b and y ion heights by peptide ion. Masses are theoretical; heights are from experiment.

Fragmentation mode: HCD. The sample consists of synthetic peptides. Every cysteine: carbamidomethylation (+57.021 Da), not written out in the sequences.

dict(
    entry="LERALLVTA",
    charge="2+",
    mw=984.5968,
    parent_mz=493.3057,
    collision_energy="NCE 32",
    productMz=np.array([795.509,696.440,191.103,583.356,448.782,896.556,399.235,470.272,348.724,290.171,743.477,292.182]),
    i=np.array([100,87,76,23,5,5,4,3,3,2,2,2]),
    assignment=["b7","b6","y2","b5","b8(2+)","b8","b3","b4","b6(2+)","y3","y7","b5(2+)"]
)

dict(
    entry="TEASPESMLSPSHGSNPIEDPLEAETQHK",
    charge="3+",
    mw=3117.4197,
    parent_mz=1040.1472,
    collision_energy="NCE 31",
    productMz=np.array([231.098,1052.537,302.135,1365.637,1167.564,389.167,1043.495,1087.011,713.358,1296.607,284.172,1506.743,526.772,1252.590,753.875,513.278,842.400,1409.691,1143.553,642.321,1444.672,951.453,955.484,702.294,1409.153,1317.111,1209.074,412.230,1612.691,946.419,147.113,615.262]),
    i=np.array([100,94,55,48,30,28,28,27,25,23,23,20,19,17,17,16,15,13,13,11,10,10,10,8,7,6,6,6,5,4,4,4]),
    assignment=["b2","y9","b3","y25(2+)","y10","b4","y19(2+)","y20(2+)","y6","y11","y2","y13","y9(2+)","y23(2+)","y13(2+)","y4","y7","y12","y21(2+)","y5","y27(2+)","y17(2+)","y8","b7","y26(2+)","y24(2+)","y22(2+)","y3","b16","b9","y1","b6"]
)

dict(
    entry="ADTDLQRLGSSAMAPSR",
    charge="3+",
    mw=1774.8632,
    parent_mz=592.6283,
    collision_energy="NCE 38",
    productMz=np.array([687.370,630.828,175.119,359.204,561.281,744.883,795.407,187.071,430.241,863.404,632.318,976.488,566.798,719.350,806.383,403.146,800.390,852.920,288.119,180.106,262.151]),
    i=np.array([100,75,70,69,67,67,64,58,54,46,38,36,31,22,19,15,11,10,9,7,6]),
    assignment=["y13(2+)","y12(2+)","y1","y3","y5","y14(2+)","y15(2+)","b2","y4","y9","y6","y10","y11(2+)","y7","y8","b4","b7","y16(2+)","b3","y3(2+)","y2"]
)

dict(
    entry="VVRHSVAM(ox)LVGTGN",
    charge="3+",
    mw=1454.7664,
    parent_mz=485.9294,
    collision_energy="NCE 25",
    productMz=np.array([505.284,448.742,133.061,554.818,583.329,190.082,662.364,633.853,375.224,348.151,291.130,339.706,492.304,678.405,1009.561,896.477,290.172,749.442,579.336,355.245,447.220,1108.630,199.144,246.656,1165.651]),
    i=np.array([100,74,69,54,37,34,19,18,6,6,6,4,4,4,3,3,3,2,2,2,1,1,1,1,1]),
    assignment=["b9(2+)","b8(2+)","y1","b10(2+)","b11(2+)","y2","b13(2+)","b12(2+)","b7(2+)","y4","y3","b6(2+)","b4","b6","b9","b8","b5(2+)","b7","b5","b3","y5","b10","b2","b4(2+)","b11"]
)

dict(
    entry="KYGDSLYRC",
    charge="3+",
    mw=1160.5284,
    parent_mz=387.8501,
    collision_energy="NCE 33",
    productMz=np.array([498.213,335.150,179.048,551.246,464.214,349.187,611.297,249.610,292.166,664.330,698.329,306.152]),
    i=np.array([100,21,15,15,8,7,6,3,2,1,1,1]),
    assignment=["y3","y2","y1","b5","b4","b3","y4","y3(2+)","b2","b6","y5","y4(2+)"]
)

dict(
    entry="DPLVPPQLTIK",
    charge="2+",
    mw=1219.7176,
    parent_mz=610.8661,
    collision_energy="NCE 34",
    productMz=np.array([326.171,796.493,213.087,425.239,398.750,699.440,895.561,147.113,474.329,602.387,361.245,260.197,1008.645,350.224,522.292]),
    i=np.array([100,96,23,18,10,8,6,3,2,2,2,2,1,1,1]),
    assignment=["b3","y7","b2","b4","y7(2+)","y6","y8","y1","y4","y5","y3","y2","y9","y6(2+)","b5"]
)

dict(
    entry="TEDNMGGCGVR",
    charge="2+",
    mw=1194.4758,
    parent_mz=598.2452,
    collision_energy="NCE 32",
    productMz=np.array([605.282,965.393,231.098,850.366,736.323,548.261,175.119,346.124,460.167,491.239,331.209,591.208,1094.435]),
    i=np.array([100,75,33,29,28,21,12,10,8,7,7,5,3]),
    assignment=["y6","y9","b2","y8","y7","y5","y1","b3","b4","y4","y3","b5","y10"]
)

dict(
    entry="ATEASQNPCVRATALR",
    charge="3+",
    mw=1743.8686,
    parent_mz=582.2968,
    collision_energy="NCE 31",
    productMz=np.array([722.378,686.859,786.899,522.293,579.314,643.343,173.092,175.119,302.135,373.172,837.423,785.886,473.766,344.217,531.325,460.204,393.751,460.288,288.203,359.240,1043.578]),
    i=np.array([100,98,75,52,41,31,20,10,8,5,3,3,2,2,2,1,1,1,1,1,1]),
    assignment=["y13(2+)","y12(2+)","y14(2+)","y9(2+)","y10(2+)","y11(2+)","b2","y1","b3","b4","y15(2+)","b15(2+)","y8(2+)","y6(2+)","y5","b5","y7(2+)","y4","y2","y3","y9"]
)

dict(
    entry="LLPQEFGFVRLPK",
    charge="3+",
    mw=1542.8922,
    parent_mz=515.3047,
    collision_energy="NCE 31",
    productMz=np.array([659.369,227.175,147.113,1092.620,610.843,244.166,546.814,963.577,816.509,513.351,715.911,1220.679,650.874,482.292,612.419]),
    i=np.array([100,35,21,19,15,14,12,10,8,7,7,6,6,5,4]),
    assignment=["y11(2+)","b2","y1","y9","y10(2+)","y2","y9(2+)","y8","y7","y4","y12(2+)","y10","b11(2+)","y8(2+)","y5"]
)

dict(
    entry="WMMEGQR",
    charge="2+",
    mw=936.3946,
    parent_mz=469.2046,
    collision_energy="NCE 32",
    productMz=np.array([620.282,751.323,360.199,489.242,175.119,318.127,303.178,449.168,376.165]),
    i=np.array([100,57,24,23,8,7,1,1,1]),
    assignment=["y5","y6","y3","y4","y1","b2","y2","b3","y6(2+)"]
)

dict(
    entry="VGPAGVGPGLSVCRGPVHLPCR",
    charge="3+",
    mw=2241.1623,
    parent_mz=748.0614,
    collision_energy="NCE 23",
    productMz=np.array([881.454,959.499,852.943,481.277,930.988,719.364,995.017,325.187,382.208,175.119,538.298,1043.543,254.150,954.517,682.345]),
    i=np.array([100,55,35,19,19,17,13,10,9,7,6,6,5,4,4]),
    assignment=["y16(2+)","y18(2+)","y15(2+)","b6","y17(2+)","y12(2+)","y19(2+)","b4","b5","y1","b7","y20(2+)","b3","b20(2+)","y5"]
)

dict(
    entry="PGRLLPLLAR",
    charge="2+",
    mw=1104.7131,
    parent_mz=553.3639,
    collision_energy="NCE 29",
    productMz=np.array([175.119,569.377,931.609,795.545,860.572,747.488,311.183,682.461,537.351,430.789,476.327,504.837,424.267,246.156]),
    i=np.array([100,76,63,58,37,36,29,28,26,11,10,8,7,6]),
    assignment=["y1","y5","b9","y7","b8","b7","b3","y6","b5","b8(2+)","y8(2+)","y9(2+)","b4","y2"]
)

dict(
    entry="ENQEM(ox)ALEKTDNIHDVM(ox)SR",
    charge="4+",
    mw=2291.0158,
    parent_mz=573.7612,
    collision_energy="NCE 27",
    productMz=np.array([640.965,597.950,548.939,683.651,623.282,730.844,380.674,760.341,557.254,525.259,545.248,551.751,666.322,721.665,487.565,444.551,822.904,244.093,787.386,494.237,508.255,175.119,437.216]),
    i=np.array([100,85,56,35,29,26,24,23,23,20,19,19,18,16,15,14,13,13,12,11,8,8,6]),
    assignment=["y16(3+)","y15(3+)","y14(3+)","y17(3+)","y5","y12(2+)","y6(2+)","y6","b14(3+)","y13(3+)","b9(2+)","y9(2+)","y11(2+)","y18(3+)","y12(3+)","y11(3+)","y14(2+)","b2","y13(2+)","y8(2+)","y4","y1","y7(2+)"]
)

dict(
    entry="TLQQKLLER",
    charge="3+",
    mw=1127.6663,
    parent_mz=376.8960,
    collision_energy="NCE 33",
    productMz=np.array([417.246,530.330,658.425,175.119,786.483,304.162,215.139,514.317,329.716]),
    i=np.array([100,99,74,69,42,35,21,16,9]),
    assignment=["y3","y4","y5","y1","y6","y2","b2","y8(2+)","y5(2+)"]
)